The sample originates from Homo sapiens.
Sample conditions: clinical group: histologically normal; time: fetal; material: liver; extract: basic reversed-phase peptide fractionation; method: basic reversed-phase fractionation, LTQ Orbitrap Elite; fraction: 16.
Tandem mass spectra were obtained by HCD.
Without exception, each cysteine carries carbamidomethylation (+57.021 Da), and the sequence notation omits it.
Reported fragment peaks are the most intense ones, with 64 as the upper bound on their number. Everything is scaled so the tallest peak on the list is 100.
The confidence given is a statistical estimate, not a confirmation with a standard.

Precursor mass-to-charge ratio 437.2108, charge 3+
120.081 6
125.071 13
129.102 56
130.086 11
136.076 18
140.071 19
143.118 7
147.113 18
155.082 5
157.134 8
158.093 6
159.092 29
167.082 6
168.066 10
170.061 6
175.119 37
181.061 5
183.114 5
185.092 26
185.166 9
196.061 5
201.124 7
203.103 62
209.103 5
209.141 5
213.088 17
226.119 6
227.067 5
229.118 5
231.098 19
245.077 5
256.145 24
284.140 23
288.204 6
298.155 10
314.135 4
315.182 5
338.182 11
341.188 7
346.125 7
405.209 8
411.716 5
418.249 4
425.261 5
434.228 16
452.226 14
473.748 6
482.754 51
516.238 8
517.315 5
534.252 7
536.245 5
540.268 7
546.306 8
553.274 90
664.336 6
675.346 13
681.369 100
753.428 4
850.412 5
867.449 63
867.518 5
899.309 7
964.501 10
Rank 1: TEDPWKTNYR, 0.99
Calculated monoisotopic mass: 1308.6099 Da | Mass error: +0.5 ppm | Share of listed intensity explained: 65% | Organism: Homo sapiens
Ion assignments: 175.119: y1, 338.182: y2, 452.226: y3, 553.274: y4, 681.369: y5, 341.188: y5^2, 867.449: y6, 434.228: y6^2, 964.501: y7, 482.754: y7^2, 540.268: y8^2, 231.098: b2, 346.125: b3, 158.093: y1-NH3, 536.245: y4-NH3, 664.336: y5-NH3, 473.748: y7-H2O^2, 213.088: b2-H2O, 203.103: a2, 227.067: int(ED-H2O), 245.077: int(ED), 256.145: int(PW-CO), 284.140: int(PW), 315.182: int(WK), 136.076: immonium Y, 159.092: immonium W